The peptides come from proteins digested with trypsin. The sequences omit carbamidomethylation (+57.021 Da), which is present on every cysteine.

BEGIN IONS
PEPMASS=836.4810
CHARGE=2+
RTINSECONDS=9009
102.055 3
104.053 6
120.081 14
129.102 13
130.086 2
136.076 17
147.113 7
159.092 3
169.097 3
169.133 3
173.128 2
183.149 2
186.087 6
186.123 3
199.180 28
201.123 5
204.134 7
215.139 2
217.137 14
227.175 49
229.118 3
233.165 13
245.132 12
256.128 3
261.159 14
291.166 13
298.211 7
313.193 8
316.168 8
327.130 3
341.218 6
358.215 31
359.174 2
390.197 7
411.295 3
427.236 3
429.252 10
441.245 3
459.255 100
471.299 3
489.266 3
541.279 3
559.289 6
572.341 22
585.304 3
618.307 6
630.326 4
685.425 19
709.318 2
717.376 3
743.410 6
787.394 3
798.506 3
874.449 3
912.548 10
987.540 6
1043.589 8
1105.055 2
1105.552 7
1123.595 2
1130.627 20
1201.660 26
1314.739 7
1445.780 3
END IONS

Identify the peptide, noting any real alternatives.
ILMLASMNILLPASGK, 99%

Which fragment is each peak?
* 147.113 = y(1)
* 204.134 = y(2)
* 291.166 = y(3)
* 459.255 = y(5)
* 572.341 = y(6)
* 685.425 = y(7)
* 798.506 = y(8)
* 912.548 = y(9)
* 1043.589 = y(10)
* 1130.627 = y(11)
* 1201.660 = y(12)
* 1314.739 = y(13)
* 1445.780 = y(14)
* 227.175 = b(2)
* 358.215 = b(3)
* 471.299 = b(4)
* 874.449 = b(8)
* 987.540 = b(9)
* 129.102 = y(1)-18
* 130.086 = y(1)-17
* 186.123 = y(2)-18
* 441.245 = y(5)-18
* 199.180 = a(2)
* 169.097 = int(PA)
* 217.137 = int(LM-28)
* 245.132 = int(LM)
* 256.128 = int(PAS)
* 316.168 = int(MLA)
* 341.218 = int(NIL)
* 359.174 = int(MNI)
* 429.252 = int(LMLA)
* 104.053 = Imm-M

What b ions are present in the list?
b2, b3, b4, b8 and b9.